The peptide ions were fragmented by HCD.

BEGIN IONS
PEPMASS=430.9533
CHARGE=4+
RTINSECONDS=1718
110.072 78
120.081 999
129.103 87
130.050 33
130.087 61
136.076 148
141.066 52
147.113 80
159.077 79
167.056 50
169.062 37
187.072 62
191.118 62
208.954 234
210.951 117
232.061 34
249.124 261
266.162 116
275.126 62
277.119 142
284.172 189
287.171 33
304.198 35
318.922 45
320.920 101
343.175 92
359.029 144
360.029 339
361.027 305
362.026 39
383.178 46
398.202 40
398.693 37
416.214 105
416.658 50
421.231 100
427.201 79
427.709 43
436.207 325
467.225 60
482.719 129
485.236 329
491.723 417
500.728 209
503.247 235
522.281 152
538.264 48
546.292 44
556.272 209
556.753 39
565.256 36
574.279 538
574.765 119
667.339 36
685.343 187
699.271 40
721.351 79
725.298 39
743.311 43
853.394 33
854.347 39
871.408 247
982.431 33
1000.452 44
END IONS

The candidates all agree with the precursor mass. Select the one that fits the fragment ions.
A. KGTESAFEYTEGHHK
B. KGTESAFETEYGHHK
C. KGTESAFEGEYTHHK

The answer is C, KGTESAFEGEYTHHK. Matched ions (b and y): 13 for A, 13 for B and 16 for C.

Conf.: secure, 99%
Ions assigned: 110.072 (immonium H); 120.081 (immonium F); 129.103 (y1-H2O+); 130.087 (y1-NH3+); 136.076 (immonium Y); 141.066 (int GT-H2O); 147.113 (y1+); 159.077 (int GT); 169.062 (int EG-H2O); 187.072 (int EG); 249.124 (int FE-CO); 266.162 (y2-H2O+); 275.126 (int HH); 277.119 (int FE); 284.172 (y2+); 287.171 (b3+); 343.175 (y5++); 383.178 (y9+++); 398.202 (b4-H2O+); 398.693 (y6-H2O++); 416.214 (b4+); 421.231 (y3+); 427.201 (y7-H2O++); 436.207 (y7++); 485.236 (b5-H2O+); 491.723 (y8-H2O++); 500.728 (y8++); 503.247 (b5+); 522.281 (y4+); 546.292 (a6+); 556.272 (b6-H2O+); 565.256 (y9-H2O++); 574.279 (b6+); 667.339 (y5-H2O+); 685.343 (y5+); 721.351 (b7+); 853.394 (y7-H2O+); 871.408 (y7+); 982.431 (y8-H2O+); 1000.452 (y8+)